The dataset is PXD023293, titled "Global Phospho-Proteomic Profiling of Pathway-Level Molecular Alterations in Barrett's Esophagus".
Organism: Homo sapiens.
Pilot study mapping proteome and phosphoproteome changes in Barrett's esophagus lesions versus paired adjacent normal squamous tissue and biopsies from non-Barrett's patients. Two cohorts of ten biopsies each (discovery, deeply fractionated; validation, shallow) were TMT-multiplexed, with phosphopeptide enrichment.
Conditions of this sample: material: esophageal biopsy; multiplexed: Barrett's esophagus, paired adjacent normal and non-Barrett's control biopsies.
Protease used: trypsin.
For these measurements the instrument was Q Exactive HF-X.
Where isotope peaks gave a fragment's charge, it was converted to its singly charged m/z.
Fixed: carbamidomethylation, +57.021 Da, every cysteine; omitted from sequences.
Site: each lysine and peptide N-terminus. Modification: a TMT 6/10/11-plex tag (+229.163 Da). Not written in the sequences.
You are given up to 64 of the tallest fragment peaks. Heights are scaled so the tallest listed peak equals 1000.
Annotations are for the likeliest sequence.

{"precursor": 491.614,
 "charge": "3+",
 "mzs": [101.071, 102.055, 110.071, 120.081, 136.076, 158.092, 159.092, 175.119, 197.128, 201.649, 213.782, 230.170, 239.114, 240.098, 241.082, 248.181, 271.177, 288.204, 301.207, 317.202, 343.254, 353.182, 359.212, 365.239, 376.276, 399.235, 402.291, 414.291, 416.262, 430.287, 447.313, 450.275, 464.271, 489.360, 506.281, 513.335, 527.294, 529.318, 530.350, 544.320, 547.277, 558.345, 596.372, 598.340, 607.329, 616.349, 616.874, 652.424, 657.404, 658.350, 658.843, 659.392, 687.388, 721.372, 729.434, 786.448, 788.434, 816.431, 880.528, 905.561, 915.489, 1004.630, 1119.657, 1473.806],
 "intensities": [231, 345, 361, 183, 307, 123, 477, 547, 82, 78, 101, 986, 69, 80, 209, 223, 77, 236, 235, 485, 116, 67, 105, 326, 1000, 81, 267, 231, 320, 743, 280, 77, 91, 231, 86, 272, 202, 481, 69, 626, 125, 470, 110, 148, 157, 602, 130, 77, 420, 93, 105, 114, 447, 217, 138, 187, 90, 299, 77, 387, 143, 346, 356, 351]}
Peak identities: 101.071: immonium Q | 102.055: immonium E | 158.092: y1-NH3 | 175.119: y1 | 230.170: whole tag | 271.177: y2-NH3 | 288.204: y2 | 317.202: b1 | 399.235: y3-NH3 | 402.291: a2 | 416.262: y3 | 430.287: b2 | 527.294: y4-NH3 | 530.350: a3 | 544.320: y4 | 558.345: b3 | 657.404: y5 | 659.392: a4 | 687.388: b4 | 786.448: y6 | 788.434: a5 | 816.431: b5 | 915.489: y7
First choice: SIQEELQQLR
Estimated confidence: 0.99
PTMs: only the fixed ones; Chemical formula: C60[13C]4H110N17[15N]O21; Backbone bonds with an ion: 9 of 9; Protein: Plectin (PLEC, Q15149); Residues whose order the peaks leave open: none